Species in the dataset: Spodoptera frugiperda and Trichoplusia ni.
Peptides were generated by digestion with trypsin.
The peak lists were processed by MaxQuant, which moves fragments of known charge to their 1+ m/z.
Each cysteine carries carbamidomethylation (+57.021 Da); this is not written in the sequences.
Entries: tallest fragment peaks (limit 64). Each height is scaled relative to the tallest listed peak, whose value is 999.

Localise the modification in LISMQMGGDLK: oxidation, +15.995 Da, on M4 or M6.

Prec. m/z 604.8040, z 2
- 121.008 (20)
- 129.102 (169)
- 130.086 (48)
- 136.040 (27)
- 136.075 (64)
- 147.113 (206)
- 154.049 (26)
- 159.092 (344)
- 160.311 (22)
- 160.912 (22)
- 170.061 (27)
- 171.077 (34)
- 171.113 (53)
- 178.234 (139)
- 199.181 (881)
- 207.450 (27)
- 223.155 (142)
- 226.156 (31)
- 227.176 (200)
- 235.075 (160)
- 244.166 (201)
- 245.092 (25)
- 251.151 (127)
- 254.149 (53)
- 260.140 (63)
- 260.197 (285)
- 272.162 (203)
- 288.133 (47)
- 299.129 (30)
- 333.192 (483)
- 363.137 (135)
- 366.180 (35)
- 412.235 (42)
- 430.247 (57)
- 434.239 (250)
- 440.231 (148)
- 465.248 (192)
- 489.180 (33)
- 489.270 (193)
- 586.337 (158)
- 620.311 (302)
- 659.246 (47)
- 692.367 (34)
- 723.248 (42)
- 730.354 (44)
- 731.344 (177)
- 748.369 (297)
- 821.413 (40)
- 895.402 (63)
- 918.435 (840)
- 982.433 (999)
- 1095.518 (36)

The evidence from y(6) at 620.311 and y(7) at 748.369 fits M4 and not M6. The modified site is M4, giving LISM(+15.99)QMGGDLK.

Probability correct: 0.99
Ion assignments: y(1) 147.113, y(2) 260.197, y(5) 489.270, y(6) 620.311, y(7) 748.369, y(8) 895.402, y(9) 982.433, y(10) 1095.518, b(2) 227.176, y(1)-18 129.102, y(1)-17 130.086, y(7)-18 730.354, y(7)-17 731.344, y(7)-17^2 366.180, y(9)-64 918.435, a(2) 199.181, int(SM(+15.99)) 235.075, int(SM(+15.99)Q) 363.137